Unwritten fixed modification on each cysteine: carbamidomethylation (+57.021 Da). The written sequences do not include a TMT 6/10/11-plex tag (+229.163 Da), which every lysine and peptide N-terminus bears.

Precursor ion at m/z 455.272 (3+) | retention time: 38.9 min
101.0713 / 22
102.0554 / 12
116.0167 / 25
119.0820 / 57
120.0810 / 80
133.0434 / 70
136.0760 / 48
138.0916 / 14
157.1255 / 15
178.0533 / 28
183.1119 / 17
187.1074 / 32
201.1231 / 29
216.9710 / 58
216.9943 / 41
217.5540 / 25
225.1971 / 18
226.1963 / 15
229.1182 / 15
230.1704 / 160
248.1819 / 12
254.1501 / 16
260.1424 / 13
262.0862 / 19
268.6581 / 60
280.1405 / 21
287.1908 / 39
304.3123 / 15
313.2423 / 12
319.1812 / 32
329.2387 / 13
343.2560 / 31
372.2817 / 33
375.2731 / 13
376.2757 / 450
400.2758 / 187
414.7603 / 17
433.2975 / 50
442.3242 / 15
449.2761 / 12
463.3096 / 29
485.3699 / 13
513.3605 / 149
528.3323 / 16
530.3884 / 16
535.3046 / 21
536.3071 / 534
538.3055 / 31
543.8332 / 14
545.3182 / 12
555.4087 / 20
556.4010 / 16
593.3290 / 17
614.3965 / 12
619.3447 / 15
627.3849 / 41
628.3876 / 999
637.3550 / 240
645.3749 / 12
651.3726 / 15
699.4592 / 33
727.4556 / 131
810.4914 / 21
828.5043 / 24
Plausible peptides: {"GLLDVTCK": "very strong, 99%"}
Mods: only the fixed ones
Chemical formula: C54[13C]8H108N12[15N]2O17S
Calculated monoisotopic mass: 1362.7947 Da
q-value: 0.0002
Precursor neutral mass: 1362.794 Da
Residues the ladder does not order: none
Fragment assignments:
133.0434  immonium C(cam)
183.1119  int. VT-H2O
201.1231  int. VT
229.1182  int. LD
230.1704  cleaved tag
260.1424  y_2-NH3++
262.0862  int. TC
268.6581  y_2++
287.1908  b_1
319.1812  y_3++
372.2817  a_2
376.2757  y_1
400.2758  b_2
485.3699  a_3
513.3605  b_3
536.3071  y_2
619.3447  y_3-H2O
628.3876  b_4
637.3550  y_3
699.4592  a_5
727.4556  b_5
810.4914  b_6-H2O
828.5043  b_6

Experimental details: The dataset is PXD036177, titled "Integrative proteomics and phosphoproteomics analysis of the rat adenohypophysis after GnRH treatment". Taxonomy: Rattus norvegicus. Digestion of the proteins employed trypsin. Peptides were fragmented with HCD and the spectra were recorded on Q Exactive HF.